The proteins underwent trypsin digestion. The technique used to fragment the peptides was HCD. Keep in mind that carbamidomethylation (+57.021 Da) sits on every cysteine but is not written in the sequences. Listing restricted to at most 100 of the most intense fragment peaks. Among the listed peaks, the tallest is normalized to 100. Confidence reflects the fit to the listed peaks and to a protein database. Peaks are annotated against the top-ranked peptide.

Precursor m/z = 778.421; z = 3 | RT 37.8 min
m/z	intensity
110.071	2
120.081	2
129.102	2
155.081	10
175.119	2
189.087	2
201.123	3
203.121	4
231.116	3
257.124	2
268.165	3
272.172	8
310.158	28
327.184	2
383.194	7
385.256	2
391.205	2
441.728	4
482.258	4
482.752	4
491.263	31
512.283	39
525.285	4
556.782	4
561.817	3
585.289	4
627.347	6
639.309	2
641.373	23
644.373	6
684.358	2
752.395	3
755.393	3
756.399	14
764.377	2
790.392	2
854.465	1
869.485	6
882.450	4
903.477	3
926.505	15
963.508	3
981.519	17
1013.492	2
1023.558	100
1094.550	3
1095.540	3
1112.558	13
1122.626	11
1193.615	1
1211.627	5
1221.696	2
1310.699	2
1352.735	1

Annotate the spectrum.
175.119: y1
272.172: y2
385.256: y3
641.373: y6
756.399: y7
869.485: y8
926.505: y9
1023.558: y10
512.283: y10++
1122.626: y11
561.817: y11++
1221.696: y12
1352.735: y13
201.123: b2
627.347: b6
981.519: b7
491.263: b7++
1112.558: b8
556.782: b8++
1211.627: b9
1310.699: b10
963.508: b7-H2O
482.258: b7-H2O++
482.752: b7-NH3++
1094.550: b8-H2O
1095.540: b8-NH3
1193.615: b9-H2O
155.081: int(PG)
203.121: int(MV-CO)
231.116: int(MV)
257.124: int(QQ)
268.165: int(PGL)
383.194: int(PGLD)
525.285: int(GLK[+226.0776])
585.289: int(K[+226.0776]MV)
684.358: int(K[+226.0776]MVV)

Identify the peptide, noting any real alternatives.
1. VTQQGLK[+226.0776]MVVPGLDGAQIPR: 90%

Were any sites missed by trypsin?
None present.

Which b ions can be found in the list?
b2, b6, b7, b8, b9 and b10.

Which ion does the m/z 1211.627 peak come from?
The ion at m/z 1211.627 is b9, corresponding to the first 9 residues (VTQQGLKMV), charge 1+.

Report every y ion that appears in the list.
y1, y2, y3, y6, y7, y8, y9, y10, y11, y12 and y13.